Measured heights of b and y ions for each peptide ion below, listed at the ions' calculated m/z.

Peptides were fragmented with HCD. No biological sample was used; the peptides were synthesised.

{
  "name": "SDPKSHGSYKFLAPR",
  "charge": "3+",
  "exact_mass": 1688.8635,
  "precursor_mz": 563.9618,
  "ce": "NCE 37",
  "m_z": [175.119, 203.066, 272.172, 302.184, 343.209, 355.167, 366.232, 398.683, 456.293, 491.279, 515.246, 519.790, 588.320, 603.361, 631.836, 652.305, 695.883, 731.456, 744.410, 758.383, 796.358, 894.520, 959.422, 981.552, 1038.573, 1175.632, 1262.664, 1390.759],
  "rel": [12, 14, 17, 1, 37, 2, 6, 1, 66, 5, 2, 8, 26, 100, 43, 2, 24, 18, 21, 7, 2, 10, 2, 8, 28, 4, 4, 1],
  "ion": ["y1+", "b2+", "y2+", "y5++", "y3+", "b7++", "y6++", "b8++", "y4+", "y8++", "b5+", "y9++", "y10++", "y5+", "y11++", "b6+", "y12++", "y6+", "y13++", "b14++", "b8+", "y7+", "b9+", "y8+", "y9+", "y10+", "y11+", "y12+"]
}

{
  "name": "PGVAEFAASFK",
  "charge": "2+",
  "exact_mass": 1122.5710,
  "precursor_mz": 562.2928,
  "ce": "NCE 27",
  "m_z": [147.113, 155.081, 254.150, 294.181, 325.187, 381.213, 452.250, 454.230, 523.287, 670.356, 743.372, 799.398, 870.436, 969.504, 1026.526],
  "rel": [36, 74, 70, 9, 30, 15, 12, 21, 17, 40, 9, 50, 100, 38, 65],
  "ion": ["y1+", "b2+", "b3+", "y2+", "b4+", "y3+", "y4+", "b5+", "y5+", "y6+", "b8+", "y7+", "y8+", "y9+", "y10+"]
}

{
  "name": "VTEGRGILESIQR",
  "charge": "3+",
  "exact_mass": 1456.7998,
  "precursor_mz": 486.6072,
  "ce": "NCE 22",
  "m_z": [175.119, 201.123, 208.634, 252.150, 303.178, 316.672, 330.166, 357.201, 373.214, 413.743, 416.262, 478.264, 503.294, 521.780, 564.828, 578.322, 600.310, 629.349, 632.336, 679.873, 713.394, 745.420, 826.478, 955.521, 1042.553],
  "rel": [2, 19, 1, 2, 3, 1, 1, 3, 3, 4, 3, 4, 15, 1, 15, 1, 1, 100, 14, 84, 7, 6, 3, 2, 1],
  "ion": ["y1+", "b2+", "y3++", "y4++", "y2+", "y5++", "b3+", "b7++", "y6++", "b8++", "y3+", "b9++", "y4+", "b10++", "y10++", "b11++", "b6+", "y11++", "y5+", "y12++", "b7+", "y6+", "b8+", "b9+", "b10+"]
}